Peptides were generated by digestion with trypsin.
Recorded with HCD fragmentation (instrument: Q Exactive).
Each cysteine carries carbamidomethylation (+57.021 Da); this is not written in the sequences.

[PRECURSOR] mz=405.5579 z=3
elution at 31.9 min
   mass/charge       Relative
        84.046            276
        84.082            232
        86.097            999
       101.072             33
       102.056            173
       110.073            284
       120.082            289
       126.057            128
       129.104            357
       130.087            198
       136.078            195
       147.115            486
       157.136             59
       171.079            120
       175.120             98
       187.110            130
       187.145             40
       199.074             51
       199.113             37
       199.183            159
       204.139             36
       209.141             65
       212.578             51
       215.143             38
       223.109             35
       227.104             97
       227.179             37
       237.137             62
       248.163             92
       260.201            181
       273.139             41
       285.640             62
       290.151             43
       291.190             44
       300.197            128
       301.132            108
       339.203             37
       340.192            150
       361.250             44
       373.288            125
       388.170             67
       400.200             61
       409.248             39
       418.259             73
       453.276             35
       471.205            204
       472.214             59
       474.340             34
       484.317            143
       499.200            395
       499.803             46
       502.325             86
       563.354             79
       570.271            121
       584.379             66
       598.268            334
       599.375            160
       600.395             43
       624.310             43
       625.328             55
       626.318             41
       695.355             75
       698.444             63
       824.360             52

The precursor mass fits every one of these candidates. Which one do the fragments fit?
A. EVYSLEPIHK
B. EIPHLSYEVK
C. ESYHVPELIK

C
How many b and y ions does each candidate match? 1 for A, 3 for B and 9 for C.

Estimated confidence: 0.99
Fragment annotation:
- y1, 147.12
- y2, 260.20
- y3, 373.29
- y3^2, 187.15
- y4, 502.33
- y5, 599.38
- y5^2, 300.20
- y6, 698.44
- y7^2, 418.26
- y1-H2O, 129.10
- y1-NH3, 130.09
- y4-H2O, 484.32
- y5-H2O^2, 291.19
- y7-H2O^2, 409.25
- b2-H2O, 199.07
- b4-H2O, 499.20
- b5-H2O, 598.27
- b7-H2O, 824.36
- a1, 102.06
- int LI-CO, 199.18
- int HV-CO, 209.14
- int PE, 227.10
- int LI, 227.18
- int HV, 237.14
- int YH-CO, 273.14
- int YH, 301.13
- int PEL, 340.19
- int YHV, 400.20
- int PELI, 453.28
- imm E-H2O, 84.05
- imm K-NH3, 84.08
- imm L/I, 86.10
- imm H, 110.07
- imm Y, 136.08